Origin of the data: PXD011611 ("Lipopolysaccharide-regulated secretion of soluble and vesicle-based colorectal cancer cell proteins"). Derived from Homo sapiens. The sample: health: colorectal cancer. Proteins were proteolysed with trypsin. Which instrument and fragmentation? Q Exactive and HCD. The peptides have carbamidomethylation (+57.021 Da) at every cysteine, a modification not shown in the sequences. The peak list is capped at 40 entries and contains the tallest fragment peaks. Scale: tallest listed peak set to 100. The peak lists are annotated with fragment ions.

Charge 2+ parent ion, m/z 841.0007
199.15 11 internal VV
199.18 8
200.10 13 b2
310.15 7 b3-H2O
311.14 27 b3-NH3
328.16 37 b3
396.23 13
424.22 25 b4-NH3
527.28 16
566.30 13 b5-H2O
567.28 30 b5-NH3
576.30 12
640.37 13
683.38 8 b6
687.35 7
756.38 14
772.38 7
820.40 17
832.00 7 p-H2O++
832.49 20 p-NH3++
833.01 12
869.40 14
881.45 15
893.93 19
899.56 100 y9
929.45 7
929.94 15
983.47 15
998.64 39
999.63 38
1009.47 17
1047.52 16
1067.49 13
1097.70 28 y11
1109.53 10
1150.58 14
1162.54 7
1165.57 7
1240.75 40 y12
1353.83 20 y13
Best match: QAQIE[Methyl]VVPSASALIIK, low, 40%